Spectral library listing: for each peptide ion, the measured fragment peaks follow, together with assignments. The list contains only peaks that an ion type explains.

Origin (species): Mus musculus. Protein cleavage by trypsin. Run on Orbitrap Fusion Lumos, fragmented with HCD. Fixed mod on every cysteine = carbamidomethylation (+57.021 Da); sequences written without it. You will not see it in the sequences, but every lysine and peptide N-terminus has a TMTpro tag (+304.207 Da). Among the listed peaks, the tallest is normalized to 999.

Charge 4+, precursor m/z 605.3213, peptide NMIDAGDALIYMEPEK
677.416 <999> (y3)
550.298 <929> (b2)
419.257 <594> (b1)
451.320 <568> (y1)
778.408 <480> (b4)
339.210 <378> (y3(2+))
663.383 <260> (b3)
580.363 <217> (y2)
1092.531 <215> (b8)
806.456 <197> (y4)
522.303 <189> (a2)
104.053 <184> (immonium M)
305.214 <182> (tag ion)
359.120 <173> (int. DAGD)
136.075 <147> (immonium Y)
261.090 <120> (int. ME)
187.072 <113> (int. DA)
937.498 <104> (y5)
244.093 <104> (int. DAG)
1100.557 <90> (y6)
1205.615 <79> (b9)
159.076 <76> (int. DA-28)
Confidence in the match: 99%